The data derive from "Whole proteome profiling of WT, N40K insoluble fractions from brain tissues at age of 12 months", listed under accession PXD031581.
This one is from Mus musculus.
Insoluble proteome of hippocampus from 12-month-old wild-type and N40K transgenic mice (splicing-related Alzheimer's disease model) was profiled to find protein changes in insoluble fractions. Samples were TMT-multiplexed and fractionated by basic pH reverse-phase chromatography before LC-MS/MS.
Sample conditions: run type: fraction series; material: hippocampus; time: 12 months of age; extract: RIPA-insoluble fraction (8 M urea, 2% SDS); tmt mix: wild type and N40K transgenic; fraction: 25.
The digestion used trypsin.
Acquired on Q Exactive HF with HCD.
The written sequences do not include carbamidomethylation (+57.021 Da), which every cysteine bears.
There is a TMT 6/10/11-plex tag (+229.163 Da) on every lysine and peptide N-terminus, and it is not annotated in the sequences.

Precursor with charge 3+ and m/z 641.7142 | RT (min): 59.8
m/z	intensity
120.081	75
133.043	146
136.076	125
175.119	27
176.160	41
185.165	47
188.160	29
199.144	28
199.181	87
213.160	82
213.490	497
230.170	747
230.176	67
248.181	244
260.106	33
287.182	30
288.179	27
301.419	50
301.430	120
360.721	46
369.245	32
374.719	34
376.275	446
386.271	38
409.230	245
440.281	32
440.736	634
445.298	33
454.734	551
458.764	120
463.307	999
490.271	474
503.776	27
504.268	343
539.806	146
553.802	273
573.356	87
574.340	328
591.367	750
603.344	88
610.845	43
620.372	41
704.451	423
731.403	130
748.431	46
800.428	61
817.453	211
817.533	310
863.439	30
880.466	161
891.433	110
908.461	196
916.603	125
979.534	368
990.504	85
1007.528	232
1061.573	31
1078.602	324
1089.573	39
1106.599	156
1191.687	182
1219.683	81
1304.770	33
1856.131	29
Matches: {"RAYQCVVLLQSK": "99%"}
Monoisotopic mass: 1922.1177 Da
Precursor mass error: +1.6 ppm
Explained intensity: 71%
Bonds covered: 10 of 11
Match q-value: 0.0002
Taxon: Mus musculus
Measured neutral mass: 1922.121 Da
Residues the ladder does not order: A2-Y3
Ion assignments:
y1	376.275
y2	463.307
y3	591.367
y4	704.451
y5	817.533
y6	916.603
b1	386.271
b3	620.372
b4	748.431
b4^2+	374.719
b5	908.461
b5^2+	454.734
b6	1007.528
b6^2+	504.268
b7	1106.599
b7^2+	553.802
b8	1219.683
y2-H2O	445.298
y3-H2O	573.356
y3-NH3	574.340
y3-H2O^2+	287.182
b2-NH3	440.281
b3-NH3	603.344
b4-NH3	731.403
b5-NH3	891.433
b6-NH3	990.504
b7-NH3	1089.573
a5	880.466
a6	979.534
a7	1078.602
a8	1191.687
int. VL-CO	185.165
int. VV	199.144
int. VL	213.160
int. CV	260.106
imm C(cam)	133.043
imm Y	136.076
intact tag	230.170